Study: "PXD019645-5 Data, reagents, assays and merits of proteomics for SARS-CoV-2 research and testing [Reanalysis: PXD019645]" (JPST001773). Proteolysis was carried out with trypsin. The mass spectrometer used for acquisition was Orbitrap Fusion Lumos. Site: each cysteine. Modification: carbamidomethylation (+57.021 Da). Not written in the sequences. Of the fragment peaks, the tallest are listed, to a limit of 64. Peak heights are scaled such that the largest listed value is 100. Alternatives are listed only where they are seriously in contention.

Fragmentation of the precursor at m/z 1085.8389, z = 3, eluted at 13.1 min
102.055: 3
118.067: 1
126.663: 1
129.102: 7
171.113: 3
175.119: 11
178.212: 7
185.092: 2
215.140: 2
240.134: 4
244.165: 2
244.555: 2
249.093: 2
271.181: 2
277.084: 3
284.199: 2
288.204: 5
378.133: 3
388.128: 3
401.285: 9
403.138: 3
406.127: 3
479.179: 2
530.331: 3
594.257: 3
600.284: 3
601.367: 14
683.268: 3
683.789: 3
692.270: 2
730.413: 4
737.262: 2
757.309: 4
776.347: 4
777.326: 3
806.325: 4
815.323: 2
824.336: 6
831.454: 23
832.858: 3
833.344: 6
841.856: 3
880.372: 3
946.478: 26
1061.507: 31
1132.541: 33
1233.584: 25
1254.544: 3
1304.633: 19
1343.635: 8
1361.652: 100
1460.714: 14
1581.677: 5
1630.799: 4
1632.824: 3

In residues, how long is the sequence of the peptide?
30 amino acid residues.

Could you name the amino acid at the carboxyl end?
Arginine, written R.

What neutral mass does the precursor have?
From (m/z − 1.00728) × 3 we get 3254.495 Da.

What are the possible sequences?
EKNTSSETTM[+15.9949]EEELGLVGATADDTEAELIR, 0.99

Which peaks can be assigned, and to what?
102.06 [a1] | 171.11 [int. LG] | 175.12 [y1] | 240.13 [b2-H2O] | 271.18 [y2-NH3] | 277.08 [int. M[+15.9949]E] | 284.20 [int. LGL] | 288.20 [y2] | 378.13 [int. TM[+15.9949]E] | 401.29 [y3] | 406.13 [int. M[+15.9949]EE] | 479.18 [int. ETTM[+15.9949]] | 530.33 [y4] | 601.37 [y5] | 683.27 [b12-H2O 2+] | 692.27 [b12 2+] | 730.41 [y6] | 776.35 [b7] | 831.45 [y7] | 832.86 [b15-H2O 2+] | 833.34 [b15-NH3 2+] | 841.86 [b15 2+] | 946.48 [y8] | 1061.51 [y9] | 1132.54 [y10] | 1233.58 [y11] | 1254.54 [b24-H2O 2+] | 1304.63 [y12] | 1343.64 [y13-H2O] | 1361.65 [y13] | 1460.71 [y14] | 1630.80 [y16]

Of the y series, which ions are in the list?
y1, y2, y3, y4, y5, y6, y7, y8, y9, y10, y11, y12, y13, y14 and y16.

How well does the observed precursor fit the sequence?
Calculated m/z 1085.8401 implies an error of -1.1 ppm.

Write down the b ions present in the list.
b7, b12 and b15.